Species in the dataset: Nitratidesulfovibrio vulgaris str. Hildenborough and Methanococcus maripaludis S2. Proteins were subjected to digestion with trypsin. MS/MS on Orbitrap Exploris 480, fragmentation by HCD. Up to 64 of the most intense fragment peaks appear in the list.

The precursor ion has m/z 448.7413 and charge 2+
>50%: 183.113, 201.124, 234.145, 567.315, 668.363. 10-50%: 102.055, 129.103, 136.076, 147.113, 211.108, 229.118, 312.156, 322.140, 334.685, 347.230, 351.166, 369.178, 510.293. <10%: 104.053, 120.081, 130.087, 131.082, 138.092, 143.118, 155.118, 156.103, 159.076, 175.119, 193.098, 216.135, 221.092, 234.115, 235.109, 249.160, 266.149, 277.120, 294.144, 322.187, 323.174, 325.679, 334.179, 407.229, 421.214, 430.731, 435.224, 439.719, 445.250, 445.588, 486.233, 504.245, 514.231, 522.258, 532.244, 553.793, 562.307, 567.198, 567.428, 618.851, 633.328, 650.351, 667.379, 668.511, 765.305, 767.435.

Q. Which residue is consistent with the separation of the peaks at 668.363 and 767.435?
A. The match is valine (V): gap 99.072, residue mass 99.068.

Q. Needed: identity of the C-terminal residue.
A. Lysine, i.e. K.

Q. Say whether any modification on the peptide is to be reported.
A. No, nothing to report.

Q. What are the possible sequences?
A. EVTGYISK, almost certain

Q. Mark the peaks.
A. 147.113 is y1; 234.145 is y2; 347.230 is y3; 510.293 is y4; 567.315 is y5; 668.363 is y6; 334.685 is y6²⁺; 767.435 is y7; 229.118 is b2; 129.103 is y1-H2O; 130.087 is y1-NH3; 216.135 is y2-H2O; 650.351 is y6-H2O; 325.679 is y6-H2O²⁺; 211.108 is b2-H2O; 312.156 is b3-H2O; 369.178 is b4-H2O; 532.244 is b5-H2O; 102.055 is a1; 201.124 is a2; 131.082 is internal-TG-CO; 159.076 is internal-TG; 193.098 is internal-GY-CO; 221.092 is internal-GY; 322.140 is internal-TGY; 334.179 is internal-GYI; 435.224 is internal-TGYI; 136.076 is imm(Y)

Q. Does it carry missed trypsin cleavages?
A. Missed cleavages: none.

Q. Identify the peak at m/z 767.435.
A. The signal at m/z 767.435 is annotated y7: the last 7 residues (VTGYISK), charge 1+.